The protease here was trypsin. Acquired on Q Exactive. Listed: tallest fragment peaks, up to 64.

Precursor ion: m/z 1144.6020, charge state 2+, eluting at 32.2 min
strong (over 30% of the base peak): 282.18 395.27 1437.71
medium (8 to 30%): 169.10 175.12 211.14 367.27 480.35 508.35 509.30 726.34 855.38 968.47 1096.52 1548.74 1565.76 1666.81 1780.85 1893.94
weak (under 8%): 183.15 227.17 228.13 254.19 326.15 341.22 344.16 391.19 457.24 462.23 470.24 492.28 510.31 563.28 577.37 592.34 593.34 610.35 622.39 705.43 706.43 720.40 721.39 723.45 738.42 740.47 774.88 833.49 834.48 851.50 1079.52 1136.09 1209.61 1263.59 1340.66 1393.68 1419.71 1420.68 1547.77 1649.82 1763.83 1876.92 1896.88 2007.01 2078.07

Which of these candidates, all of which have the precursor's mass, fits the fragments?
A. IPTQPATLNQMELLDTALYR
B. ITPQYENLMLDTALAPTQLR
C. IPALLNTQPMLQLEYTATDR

IPALLNTQPMLQLEYTATDR (C).

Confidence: almost certain, 99%
Interpreted peaks: 1437.71 y12; 282.18 b3; 395.27 b4; 367.27 a4; 1780.85 y15; 1666.81 y14; 169.10 internal PA; 1565.76 y13; 726.34 y6; 175.12 y1; 1893.94 y16; 1096.52 y9; 855.38 y7; 211.14 b2; 508.35 b5; 1548.74 y13-NH3; 968.47 y8; 480.35 a5; 1209.61 y10; 563.28 y5; 622.39 b6; 1763.83 y15-NH3; 851.50 b8; 462.23 y4; 834.48 b8-NH3; 1340.66 y11; 1420.68 y12-NH3; 705.43 b7-H2O; 183.15 a2; 833.49 b8-H2O; 391.19 y3; 2078.07 y18; 470.24 internal QPML; 227.17 internal LL; 457.24 internal LNTQ; 610.35 internal PALLNT; 344.16 internal NTQ; 254.19 a3; 774.88 y13-NH3^2; 341.22 internal LLN; 228.13 internal LN; 1876.92 y16-NH3; 2007.01 y17; 1136.09 prec-NH3^2; 326.15 internal NTQ-H2O